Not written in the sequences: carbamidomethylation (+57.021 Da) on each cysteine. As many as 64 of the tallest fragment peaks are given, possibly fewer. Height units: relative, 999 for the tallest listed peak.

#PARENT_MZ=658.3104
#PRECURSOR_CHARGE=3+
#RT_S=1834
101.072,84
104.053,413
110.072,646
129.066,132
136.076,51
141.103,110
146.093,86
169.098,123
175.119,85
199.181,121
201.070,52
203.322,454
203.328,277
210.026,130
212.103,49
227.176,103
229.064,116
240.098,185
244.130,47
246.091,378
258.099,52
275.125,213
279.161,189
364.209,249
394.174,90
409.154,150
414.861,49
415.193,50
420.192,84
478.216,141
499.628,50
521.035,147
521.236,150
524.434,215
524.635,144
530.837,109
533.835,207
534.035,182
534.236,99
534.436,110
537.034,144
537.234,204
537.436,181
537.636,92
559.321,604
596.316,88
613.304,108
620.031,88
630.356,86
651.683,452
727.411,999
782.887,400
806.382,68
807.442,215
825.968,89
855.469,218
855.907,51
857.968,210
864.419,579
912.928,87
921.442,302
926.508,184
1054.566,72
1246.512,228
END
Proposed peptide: MNYMQNHQAGAPAPSLSR
Assignment confidence: 99%
Elemental formula: C82H129N27O26S2
Matched intensity: 53%
Protein's organism: Homo sapiens
Order not fixed by the main ion series: M4-N6, G10-A11, P14-S17
Peak annotations: 101.072 = Q immonium | 104.053 = M immonium | 110.072 = H immonium | 129.066 = int(AG) | 136.076 = Y immonium | 141.103 = int(AP-CO) | 169.098 = int(AP) | 175.119 = y1 | 229.064 = b2-NH3 | 246.091 = b2 | 364.209 = y7 2+ | 409.154 = b3 | 559.321 = y5 | 596.316 = y12 2+ | 630.356 = y6 | 727.411 = y7 | 782.887 = y15 2+ | 855.469 = y9 | 855.907 = y16-NH3 2+ | 864.419 = y16 2+ | 912.928 = y17-NH3 2+ | 921.442 = y17 2+ | 926.508 = y10 | 1054.566 = y11 | 1246.512 = b11

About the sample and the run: The biological source of the sample is Homo sapiens. Deep site-specific mapping of SUMO2/3 acceptor lysines in human U2OS cells using a lysine-deficient (K0) SUMO enrichment strategy, with analysis of co-modification by phosphorylation and other PTMs. Replicate preparations in several series were analysed both unfractionated and as peptide fractions. Digestion enzyme: trypsin. Method used for fragmentation: HCD.